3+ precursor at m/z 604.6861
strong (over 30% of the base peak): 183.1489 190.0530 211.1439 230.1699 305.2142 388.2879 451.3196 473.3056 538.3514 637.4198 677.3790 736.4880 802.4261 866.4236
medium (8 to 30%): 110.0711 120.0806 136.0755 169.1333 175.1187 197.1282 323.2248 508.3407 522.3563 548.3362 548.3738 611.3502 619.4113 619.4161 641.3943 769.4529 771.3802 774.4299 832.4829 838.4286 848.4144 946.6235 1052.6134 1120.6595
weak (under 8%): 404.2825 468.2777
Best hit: [Acetyl]-M[Oxidation]EDK[TMTpro]PLVVSK[TMTpro]
Confidence: confident, 99%
Molecular formula: C68[13C]14H140N14[15N]4O24S
Cleavages seen: 6 of 9
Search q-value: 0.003
Precursor neutral mass: 1811.036 Da
Order not fixed by the main ion series: E2-K4, P5-L6
Identified fragments: 451.3196 = y1, 538.3514 = y2, 637.4198 = y3, 736.4880 = y4, 946.6235 = y6, 190.0530 = b1, 866.4236 = b4, 619.4113 = y3-H2O, 802.4261 = b4-CH4SO, 848.4144 = b4-H2O, 838.4286 = a4, 183.1489 = internal PL-CO, 211.1439 = internal PL, 548.3362 = internal DK[TMTpro], 677.3790 = internal EDK[TMTpro], 774.4299 = internal EDK[TMTpro]P, 305.2142 = intact tag

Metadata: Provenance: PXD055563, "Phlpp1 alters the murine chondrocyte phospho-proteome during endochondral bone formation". Material from Mus musculus was analysed. Conditions of this sample: material: chondrocytes; extract: total protein (unenriched); fraction: 02. Protease used: trypsin. Instrument of acquisition: Orbitrap Fusion Lumos.